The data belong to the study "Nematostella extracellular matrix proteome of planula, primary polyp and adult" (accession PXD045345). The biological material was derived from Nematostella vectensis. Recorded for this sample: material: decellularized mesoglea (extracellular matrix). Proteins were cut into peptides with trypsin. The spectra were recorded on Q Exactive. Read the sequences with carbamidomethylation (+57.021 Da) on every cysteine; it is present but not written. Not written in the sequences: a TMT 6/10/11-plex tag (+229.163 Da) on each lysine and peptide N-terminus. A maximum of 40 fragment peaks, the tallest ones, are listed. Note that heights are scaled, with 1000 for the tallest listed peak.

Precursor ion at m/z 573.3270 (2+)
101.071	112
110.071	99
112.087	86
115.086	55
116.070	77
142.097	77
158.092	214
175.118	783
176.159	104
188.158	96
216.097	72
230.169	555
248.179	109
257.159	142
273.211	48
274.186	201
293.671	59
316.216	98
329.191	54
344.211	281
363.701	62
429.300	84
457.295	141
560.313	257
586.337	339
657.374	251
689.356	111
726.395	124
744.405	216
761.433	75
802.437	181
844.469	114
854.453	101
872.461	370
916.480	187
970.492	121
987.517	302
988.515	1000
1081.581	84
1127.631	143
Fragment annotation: 175.118 -> y_1 +R, 274.186 -> y_2 +V, 560.313 -> y_5 +ASQ, 689.356 -> y_6 +E, 802.437 -> y_7 +L, 344.211 -> b_1 +N, 457.295 -> b_2 +L, 586.337 -> b_3 +E, 657.374 -> b_4 +A, 744.405 -> b_5 +S, 872.461 -> b_6 +Q, 158.092 -> y_1-NH3, 257.159 -> y_2-NH3, 726.395 -> b_5-H2O, 854.453 -> b_6-H2O, 316.216 -> a_1, 429.300 -> a_2, 844.469 -> a_6, 216.097 -> internal SQ, 101.071 -> imm(Q), 112.087 -> imm(R-NH3), 230.169 -> tag ion
Plausible peptides:
#1 NLEASQVR (0.99)
PTMs: only the fixed ones
Elemental formula: C45[13C]4H85N14[15N]O16
Theoretical neutral mass: 1144.6403 Da
Error: -0.8 ppm
Matched intensity: 64%
Stretches of unproven order: none